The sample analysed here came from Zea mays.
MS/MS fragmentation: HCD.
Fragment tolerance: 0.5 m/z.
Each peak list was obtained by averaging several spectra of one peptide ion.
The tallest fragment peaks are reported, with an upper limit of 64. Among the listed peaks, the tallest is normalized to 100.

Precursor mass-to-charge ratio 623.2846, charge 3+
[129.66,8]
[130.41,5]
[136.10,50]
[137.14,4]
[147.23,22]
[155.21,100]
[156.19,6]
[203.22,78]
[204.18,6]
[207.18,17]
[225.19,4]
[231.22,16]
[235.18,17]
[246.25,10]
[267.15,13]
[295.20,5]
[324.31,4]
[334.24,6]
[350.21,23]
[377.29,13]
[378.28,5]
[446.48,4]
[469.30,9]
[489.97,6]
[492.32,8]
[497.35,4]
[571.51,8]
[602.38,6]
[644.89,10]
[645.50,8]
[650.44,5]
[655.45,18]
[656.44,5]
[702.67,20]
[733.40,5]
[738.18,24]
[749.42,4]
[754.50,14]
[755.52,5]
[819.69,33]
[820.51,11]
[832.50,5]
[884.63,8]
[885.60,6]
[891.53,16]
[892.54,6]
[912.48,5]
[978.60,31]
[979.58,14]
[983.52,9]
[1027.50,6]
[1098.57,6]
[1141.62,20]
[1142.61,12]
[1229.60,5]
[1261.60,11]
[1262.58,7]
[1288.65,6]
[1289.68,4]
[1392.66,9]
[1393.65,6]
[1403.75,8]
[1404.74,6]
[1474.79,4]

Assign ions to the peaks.
136.10	imm. Y
147.23	y1
203.22	a2
231.22	b2
246.25	y2
377.29	y3
446.48	y7^2
489.97	y8^2
492.32	y4
571.51	y9^2
644.89	y10^2
655.45	y5
656.44	y5 M+1
702.67	y11^2
738.18	y12^2
754.50	y6
755.52	y6 M+1
819.69	y13^2
891.53	y7
892.54	y7 M+1
978.60	y8
979.58	y8 M+1
1141.62	y9
1142.61	y9 M+1
1288.65	y10
1289.68	y10 M+1
1403.75	y11
1404.74	y11 M+1
1474.79	y12

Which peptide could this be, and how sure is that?
VMYADFYSHVYDMVK
Chance of being right: 0.99

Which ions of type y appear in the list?
y1, y2, y3, y4, y5, y6, y7, y8, y9, y10, y11, y12 and y13.